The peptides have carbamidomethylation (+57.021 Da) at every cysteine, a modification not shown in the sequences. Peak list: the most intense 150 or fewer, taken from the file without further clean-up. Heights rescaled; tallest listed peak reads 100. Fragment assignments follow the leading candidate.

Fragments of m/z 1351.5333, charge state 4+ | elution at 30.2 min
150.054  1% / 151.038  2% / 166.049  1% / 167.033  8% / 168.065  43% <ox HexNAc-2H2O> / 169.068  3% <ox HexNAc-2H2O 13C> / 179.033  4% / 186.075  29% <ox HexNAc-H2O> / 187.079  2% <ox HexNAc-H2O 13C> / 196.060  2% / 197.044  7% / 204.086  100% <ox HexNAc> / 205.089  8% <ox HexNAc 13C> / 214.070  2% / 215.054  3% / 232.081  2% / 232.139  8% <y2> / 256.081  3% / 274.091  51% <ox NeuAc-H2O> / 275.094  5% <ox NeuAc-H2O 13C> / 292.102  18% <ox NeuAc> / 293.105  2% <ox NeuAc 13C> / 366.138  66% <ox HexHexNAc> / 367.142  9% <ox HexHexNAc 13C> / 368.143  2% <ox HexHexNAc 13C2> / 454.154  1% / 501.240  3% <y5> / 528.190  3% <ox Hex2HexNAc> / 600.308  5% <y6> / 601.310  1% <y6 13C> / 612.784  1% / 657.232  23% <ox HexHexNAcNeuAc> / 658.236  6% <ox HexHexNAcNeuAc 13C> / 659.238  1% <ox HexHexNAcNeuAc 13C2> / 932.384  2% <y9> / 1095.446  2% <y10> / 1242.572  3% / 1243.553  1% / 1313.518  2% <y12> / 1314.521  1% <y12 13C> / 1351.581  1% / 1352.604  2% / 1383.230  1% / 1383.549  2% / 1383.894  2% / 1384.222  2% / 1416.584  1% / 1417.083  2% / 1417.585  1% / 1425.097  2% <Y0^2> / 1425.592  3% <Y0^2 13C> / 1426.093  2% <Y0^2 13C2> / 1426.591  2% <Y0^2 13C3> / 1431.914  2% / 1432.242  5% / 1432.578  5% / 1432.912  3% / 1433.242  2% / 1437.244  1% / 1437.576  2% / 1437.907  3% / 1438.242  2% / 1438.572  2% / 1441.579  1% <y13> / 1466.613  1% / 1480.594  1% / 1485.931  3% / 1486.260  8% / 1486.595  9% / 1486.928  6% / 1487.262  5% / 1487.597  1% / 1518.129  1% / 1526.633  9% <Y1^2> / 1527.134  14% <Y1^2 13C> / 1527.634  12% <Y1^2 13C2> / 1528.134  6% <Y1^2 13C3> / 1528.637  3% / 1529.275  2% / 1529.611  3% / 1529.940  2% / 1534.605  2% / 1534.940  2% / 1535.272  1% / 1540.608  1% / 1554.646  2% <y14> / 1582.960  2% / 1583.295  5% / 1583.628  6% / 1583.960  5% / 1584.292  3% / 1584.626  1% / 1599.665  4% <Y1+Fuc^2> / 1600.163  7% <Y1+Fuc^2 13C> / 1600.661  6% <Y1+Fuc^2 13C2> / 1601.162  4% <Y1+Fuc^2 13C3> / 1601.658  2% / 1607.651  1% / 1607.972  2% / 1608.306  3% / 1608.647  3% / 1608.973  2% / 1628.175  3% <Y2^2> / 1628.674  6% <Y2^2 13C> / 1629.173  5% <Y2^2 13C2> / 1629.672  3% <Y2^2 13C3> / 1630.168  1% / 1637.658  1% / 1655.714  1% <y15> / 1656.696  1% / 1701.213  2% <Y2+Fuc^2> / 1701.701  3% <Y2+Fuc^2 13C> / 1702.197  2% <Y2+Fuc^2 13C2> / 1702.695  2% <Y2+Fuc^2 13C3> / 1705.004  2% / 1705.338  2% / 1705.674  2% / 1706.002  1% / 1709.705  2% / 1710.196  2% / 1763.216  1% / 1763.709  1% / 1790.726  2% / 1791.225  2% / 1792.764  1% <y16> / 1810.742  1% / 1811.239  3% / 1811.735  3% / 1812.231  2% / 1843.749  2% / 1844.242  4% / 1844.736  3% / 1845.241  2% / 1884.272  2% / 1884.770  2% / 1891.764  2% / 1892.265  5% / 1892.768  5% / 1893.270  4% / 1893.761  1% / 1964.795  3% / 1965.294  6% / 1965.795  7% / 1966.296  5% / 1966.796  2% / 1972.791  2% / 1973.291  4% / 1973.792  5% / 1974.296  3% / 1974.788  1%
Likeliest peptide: GYYN[Glycan:HexNAc5Hex5Fuc1NeuAc2]QSEAGSHTLQSMYGCDVGPDGR (fairly high)
Modifications: an N-glycan of composition HexNAc5Hex5Fuc1NeuAc2 on N4; Bonds covered: 10 of 25; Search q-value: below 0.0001

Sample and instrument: Peptides were produced with trypsin as the protease. Fragmentation used: HCD.